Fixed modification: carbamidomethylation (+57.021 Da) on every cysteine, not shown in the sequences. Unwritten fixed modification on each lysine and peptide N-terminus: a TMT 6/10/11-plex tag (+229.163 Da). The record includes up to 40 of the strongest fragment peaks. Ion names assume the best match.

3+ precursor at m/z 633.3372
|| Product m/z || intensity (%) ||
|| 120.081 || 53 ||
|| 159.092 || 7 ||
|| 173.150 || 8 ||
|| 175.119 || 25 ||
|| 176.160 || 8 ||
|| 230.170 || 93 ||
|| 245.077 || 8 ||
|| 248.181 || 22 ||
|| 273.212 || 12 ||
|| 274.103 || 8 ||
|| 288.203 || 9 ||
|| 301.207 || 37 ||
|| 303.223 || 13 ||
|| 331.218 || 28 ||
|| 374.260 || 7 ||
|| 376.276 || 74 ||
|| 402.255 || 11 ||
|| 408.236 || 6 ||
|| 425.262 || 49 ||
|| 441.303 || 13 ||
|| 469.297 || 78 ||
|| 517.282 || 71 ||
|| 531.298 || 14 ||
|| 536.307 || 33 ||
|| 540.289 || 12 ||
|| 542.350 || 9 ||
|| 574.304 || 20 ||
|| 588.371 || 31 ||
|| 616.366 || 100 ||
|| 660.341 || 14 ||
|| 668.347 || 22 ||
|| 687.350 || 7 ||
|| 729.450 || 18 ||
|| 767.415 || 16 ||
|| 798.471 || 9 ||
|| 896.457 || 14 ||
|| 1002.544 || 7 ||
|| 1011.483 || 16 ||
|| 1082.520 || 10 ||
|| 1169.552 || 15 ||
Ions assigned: y1 175.119, y2 288.203, y3 425.262, y4 540.289, y5 668.347, y6 767.415, y7 896.457, y8 1011.483, y9 1082.520, y10 1169.552, b1 301.207, b3 469.297, b4 616.366, b5 729.450, b8 1002.544, y3-NH3 408.236, b6-H2O 798.471, a1 273.212, a3 441.303, a4 588.371, internal-DE 245.077, internal-SAD 274.103, imm(F) 120.081, whole tag 230.170
Candidate peptides:
* APAFLSADEVQDHLR	firm
Modifications: only the fixed ones | Calculated monoisotopic mass: 1896.9897 Da | Precursor error: +0.1 ppm | Intensity explained: 66% | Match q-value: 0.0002 | From protein: Ketimine reductase mu-crystallin (Crym, Q9QYU4) | Taxon: Rattus norvegicus

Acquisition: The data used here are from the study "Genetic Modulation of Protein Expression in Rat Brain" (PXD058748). Species sampled: Rattus norvegicus. The sample: material: whole brain. The protease here was trypsin. Acquired on Orbitrap Fusion with HCD.